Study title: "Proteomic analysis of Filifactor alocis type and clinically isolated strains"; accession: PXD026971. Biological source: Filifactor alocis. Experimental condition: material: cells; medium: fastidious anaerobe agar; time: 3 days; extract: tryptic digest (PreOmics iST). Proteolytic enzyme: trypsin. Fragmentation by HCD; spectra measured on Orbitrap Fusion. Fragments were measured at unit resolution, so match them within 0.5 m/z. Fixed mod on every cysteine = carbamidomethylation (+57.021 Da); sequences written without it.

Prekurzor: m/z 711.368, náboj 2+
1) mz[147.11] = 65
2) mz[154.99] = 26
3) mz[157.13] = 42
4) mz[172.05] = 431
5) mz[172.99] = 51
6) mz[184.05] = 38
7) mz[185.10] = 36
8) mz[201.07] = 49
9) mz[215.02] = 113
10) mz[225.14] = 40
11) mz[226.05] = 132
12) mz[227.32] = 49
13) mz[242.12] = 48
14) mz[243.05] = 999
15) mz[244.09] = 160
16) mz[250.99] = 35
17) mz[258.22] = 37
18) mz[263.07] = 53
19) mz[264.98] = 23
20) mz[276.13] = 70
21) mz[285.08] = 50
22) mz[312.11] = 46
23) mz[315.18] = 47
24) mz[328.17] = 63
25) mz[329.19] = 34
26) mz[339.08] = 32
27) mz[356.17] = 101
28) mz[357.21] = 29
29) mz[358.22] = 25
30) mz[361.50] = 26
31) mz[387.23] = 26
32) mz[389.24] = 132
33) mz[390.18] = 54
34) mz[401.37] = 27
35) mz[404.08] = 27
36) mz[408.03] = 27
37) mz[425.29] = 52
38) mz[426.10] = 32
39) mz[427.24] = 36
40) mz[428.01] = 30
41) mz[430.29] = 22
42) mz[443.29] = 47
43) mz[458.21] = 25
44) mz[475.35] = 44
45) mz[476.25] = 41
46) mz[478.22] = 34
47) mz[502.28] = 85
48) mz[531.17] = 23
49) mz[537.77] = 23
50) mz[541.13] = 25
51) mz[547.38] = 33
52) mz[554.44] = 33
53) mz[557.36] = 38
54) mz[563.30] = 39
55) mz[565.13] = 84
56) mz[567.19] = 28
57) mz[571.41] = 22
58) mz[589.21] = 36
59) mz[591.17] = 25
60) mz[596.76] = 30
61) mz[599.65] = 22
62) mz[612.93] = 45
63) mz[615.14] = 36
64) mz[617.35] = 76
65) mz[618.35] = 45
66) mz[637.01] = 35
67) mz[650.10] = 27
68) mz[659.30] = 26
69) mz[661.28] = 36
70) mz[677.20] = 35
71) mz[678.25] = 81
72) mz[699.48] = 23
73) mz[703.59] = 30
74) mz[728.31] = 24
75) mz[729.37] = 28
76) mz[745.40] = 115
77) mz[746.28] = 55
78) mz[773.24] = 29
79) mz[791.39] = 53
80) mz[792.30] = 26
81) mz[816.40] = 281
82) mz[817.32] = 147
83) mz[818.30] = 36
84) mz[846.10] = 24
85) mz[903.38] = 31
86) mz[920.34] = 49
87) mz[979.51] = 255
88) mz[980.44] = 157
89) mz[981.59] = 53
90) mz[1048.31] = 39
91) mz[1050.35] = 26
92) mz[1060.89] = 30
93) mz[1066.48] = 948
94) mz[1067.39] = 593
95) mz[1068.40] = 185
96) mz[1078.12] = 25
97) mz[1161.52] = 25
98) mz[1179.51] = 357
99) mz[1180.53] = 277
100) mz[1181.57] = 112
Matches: {"NGAISYAQDILEK": "near certain, 99%"}
Molecular formula: C62H100N16O22
Intensity explained: 67%
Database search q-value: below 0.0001
Measured neutral mass: 1420.721 Da
Order not fixed by the main ion series: N1-G2
Annotated peaks:
y(1): 147.11
y(2): 276.13
y(3): 389.24
y(4): 502.28
y(5): 617.35
y(6): 745.40
y(7): 816.40
y(8): 979.51
y(9): 1066.48
y(10): 1179.51
b(2): 172.05
b(3): 243.05
b(4): 356.17
b(5): 443.29
b(9): 920.34
b(2)-17: 154.99
b(3)-18: 225.14
b(3)-17: 226.05
b(4)-17: 339.08
b(5)-18: 425.29
b(6)-17: 589.21
b(7)-18: 659.30
b(9)-17: 903.38
a(3): 215.02
a(4): 328.17
b(4) isotope: 357.21
y(6) isotope: 746.28
y(7) isotope: 817.32
y(8) isotope: 980.44
y(9) isotope: 1067.39
y(10) isotope: 1180.53